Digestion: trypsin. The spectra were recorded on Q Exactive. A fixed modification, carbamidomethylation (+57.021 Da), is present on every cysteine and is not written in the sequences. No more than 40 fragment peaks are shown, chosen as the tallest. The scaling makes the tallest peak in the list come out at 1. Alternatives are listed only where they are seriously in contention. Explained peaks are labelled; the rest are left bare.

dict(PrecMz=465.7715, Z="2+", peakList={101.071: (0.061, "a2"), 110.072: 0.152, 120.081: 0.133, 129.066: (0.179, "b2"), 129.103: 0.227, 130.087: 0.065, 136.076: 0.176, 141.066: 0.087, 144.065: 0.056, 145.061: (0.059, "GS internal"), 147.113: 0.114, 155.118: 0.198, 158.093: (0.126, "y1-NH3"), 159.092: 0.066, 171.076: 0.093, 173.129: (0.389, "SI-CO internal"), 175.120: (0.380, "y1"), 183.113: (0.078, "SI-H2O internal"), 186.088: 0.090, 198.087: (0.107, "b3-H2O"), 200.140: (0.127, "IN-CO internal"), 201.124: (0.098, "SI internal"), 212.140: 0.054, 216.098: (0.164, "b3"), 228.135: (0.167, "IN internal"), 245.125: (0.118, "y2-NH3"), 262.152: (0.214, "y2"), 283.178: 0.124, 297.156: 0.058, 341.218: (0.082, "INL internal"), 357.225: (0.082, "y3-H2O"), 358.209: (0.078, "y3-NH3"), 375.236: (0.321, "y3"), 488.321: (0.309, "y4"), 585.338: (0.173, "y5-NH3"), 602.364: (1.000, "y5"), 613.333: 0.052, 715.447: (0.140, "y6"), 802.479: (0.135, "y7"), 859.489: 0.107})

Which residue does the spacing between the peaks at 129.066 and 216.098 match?
The gap is 87.032, which matches serine (S), residue mass 87.032.

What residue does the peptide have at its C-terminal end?
Arginine, written R.

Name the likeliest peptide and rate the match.
AGSINLLSR (0.99)

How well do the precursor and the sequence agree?
Calculation gives m/z 465.7720, hence an error of -1.1 ppm.

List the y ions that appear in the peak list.
y1, y2, y3, y4, y5, y6 and y7.

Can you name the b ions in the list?
b2 and b3.

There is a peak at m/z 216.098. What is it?
That peak, m/z 216.098, is b3: the first 3 residues (AGS), charge 1+.